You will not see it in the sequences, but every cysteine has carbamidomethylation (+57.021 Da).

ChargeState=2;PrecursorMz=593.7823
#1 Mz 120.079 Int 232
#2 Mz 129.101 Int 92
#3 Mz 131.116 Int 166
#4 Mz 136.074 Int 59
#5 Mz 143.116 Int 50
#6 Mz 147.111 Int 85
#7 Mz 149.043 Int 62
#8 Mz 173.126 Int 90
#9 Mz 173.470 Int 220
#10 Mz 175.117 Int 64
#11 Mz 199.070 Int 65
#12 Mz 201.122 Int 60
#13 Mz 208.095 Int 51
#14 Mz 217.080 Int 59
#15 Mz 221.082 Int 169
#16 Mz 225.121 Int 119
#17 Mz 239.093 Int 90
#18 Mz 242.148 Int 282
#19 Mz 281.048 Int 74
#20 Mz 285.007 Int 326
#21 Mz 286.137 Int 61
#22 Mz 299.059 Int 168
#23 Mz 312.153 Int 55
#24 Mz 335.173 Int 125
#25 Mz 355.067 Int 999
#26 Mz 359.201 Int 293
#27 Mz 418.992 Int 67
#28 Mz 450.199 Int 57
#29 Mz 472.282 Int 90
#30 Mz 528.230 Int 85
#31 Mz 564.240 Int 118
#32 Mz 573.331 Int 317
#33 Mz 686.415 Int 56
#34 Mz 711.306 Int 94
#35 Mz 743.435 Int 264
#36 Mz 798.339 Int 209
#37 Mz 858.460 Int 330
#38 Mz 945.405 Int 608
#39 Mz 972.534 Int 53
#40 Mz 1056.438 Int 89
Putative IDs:
- IQFSFNDGMK (confidence 0.99)
Monoisotopic mass: 1185.5488 Da
Precursor error: +1.0 ppm
Bonds covered: 7 of 9
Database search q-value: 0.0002
Observed mass: 1185.550 Da
Order not fixed by the main ion series: I1-Q2, G8-M9
Fragment ions: 147.11 y1+, 335.17 y3+, 450.20 y4+, 564.24 y5+, 711.31 y6+, 798.34 y7+, 945.41 y8+, 242.15 b2+, 129.10 y1-H2O+, 1056.44 y9-NH3+, 528.23 y9-H2O++, 225.12 b2-NH3+, 120.08 imm. F

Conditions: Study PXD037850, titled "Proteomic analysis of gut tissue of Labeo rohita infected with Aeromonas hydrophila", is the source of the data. The sample was prepared from Labeo rohita. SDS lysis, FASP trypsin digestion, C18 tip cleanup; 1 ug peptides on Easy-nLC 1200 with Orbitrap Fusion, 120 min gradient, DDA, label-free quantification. Sample conditions: material: intestine tissue; treatment: vehicle (PBS injection); time: 48 hours post infection. Digestion was done with trypsin. For these measurements the instrument was Orbitrap Fusion and fragmentation was done by HCD.